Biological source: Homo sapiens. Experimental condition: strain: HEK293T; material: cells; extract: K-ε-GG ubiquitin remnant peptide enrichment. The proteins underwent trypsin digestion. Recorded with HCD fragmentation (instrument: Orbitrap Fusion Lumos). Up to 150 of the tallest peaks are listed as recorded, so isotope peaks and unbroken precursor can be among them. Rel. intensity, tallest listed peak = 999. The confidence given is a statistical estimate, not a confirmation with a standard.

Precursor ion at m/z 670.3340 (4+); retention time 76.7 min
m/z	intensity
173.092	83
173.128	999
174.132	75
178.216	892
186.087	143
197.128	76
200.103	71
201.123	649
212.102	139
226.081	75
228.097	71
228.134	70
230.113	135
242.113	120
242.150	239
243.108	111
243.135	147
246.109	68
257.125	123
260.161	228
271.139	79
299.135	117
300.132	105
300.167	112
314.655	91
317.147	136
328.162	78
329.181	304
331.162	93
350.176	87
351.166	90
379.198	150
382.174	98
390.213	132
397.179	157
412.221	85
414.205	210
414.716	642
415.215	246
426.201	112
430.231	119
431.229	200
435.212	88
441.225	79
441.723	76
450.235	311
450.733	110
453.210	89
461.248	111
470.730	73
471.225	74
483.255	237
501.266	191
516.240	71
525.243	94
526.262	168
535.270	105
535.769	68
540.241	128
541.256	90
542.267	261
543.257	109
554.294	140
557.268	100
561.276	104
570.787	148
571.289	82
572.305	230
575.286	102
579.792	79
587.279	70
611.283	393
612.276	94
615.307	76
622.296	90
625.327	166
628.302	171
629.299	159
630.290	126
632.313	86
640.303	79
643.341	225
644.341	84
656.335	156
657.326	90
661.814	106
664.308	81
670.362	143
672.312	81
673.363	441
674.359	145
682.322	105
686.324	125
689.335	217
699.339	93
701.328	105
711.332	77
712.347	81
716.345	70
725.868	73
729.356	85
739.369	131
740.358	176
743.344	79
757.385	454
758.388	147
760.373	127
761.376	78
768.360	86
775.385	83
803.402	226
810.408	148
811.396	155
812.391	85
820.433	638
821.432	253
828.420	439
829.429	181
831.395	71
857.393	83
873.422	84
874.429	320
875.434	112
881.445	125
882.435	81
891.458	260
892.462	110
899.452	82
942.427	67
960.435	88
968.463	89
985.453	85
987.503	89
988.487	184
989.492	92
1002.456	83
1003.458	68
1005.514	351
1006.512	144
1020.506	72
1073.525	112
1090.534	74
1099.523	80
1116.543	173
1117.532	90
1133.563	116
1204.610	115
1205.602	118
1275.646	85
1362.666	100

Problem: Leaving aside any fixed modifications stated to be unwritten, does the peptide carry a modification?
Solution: Yes, specifically a diglycine remnant of ubiquitin on K23.

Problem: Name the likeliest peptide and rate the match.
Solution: TVQTAAANAASTAASSAAQNAFK[GG]GNQI (0.99)

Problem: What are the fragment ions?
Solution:
173.092 → TA internal
173.128 → a_2
174.132 → a_2 iso1
186.087 → AN internal
200.103 → AQ internal
201.123 → b_2
212.102 → QT-H2O internal
228.097 → ASS-H2O internal
228.134 → VQ internal
230.113 → QT internal
242.150 → y_2-H2O
243.108 → QN internal
243.135 → y_2-NH3
246.109 → ASS internal
257.125 → AAN internal
260.161 → y_2
271.139 → AAQ internal
300.132 → GNQ internal
300.167 → K[GG]G internal
317.147 → AASS internal
328.162 → AAAN internal
329.181 → b_3
331.162 → AAST internal
390.213 → FK[GG] internal
412.221 → b_4-H2O
430.231 → b_4
431.229 → y_4
461.248 → AFK[GG] internal
483.255 → b_5-H2O
501.266 → b_5
542.267 → K[GG]GNQ internal
554.294 → b_6-H2O
561.276 → FK[GG]GN internal
572.305 → b_6
625.327 → b_7-H2O
643.341 → b_7
644.341 → b_7 iso1
656.335 → y_5-NH3
673.363 → y_5
716.345 → y_13-H2O(2+)
739.369 → b_8-H2O
740.358 → b_8-NH3
757.385 → b_8
758.388 → b_8 iso1
803.402 → y_6-NH3
810.408 → b_9-H2O
811.396 → b_9-NH3
820.433 → y_6
821.432 → y_6 iso1
828.420 → b_9
829.429 → b_9 iso1
881.445 → b_10-H2O
882.435 → b_10-NH3
891.458 → y_7
892.462 → y_7 iso1
899.452 → b_10
988.487 → y_8-NH3
989.492 → y_8-NH3 iso1
1005.514 → y_8
1006.512 → y_8 iso1
1116.543 → y_9-NH3
1133.563 → y_9
1204.610 → y_10
1275.646 → y_11
1362.666 → y_12

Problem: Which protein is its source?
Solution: Secretory carrier-associated membrane protein 1 (SCAMP1, O15126), residues 312 to 338.

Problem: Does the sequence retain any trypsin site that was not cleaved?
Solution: No site was missed.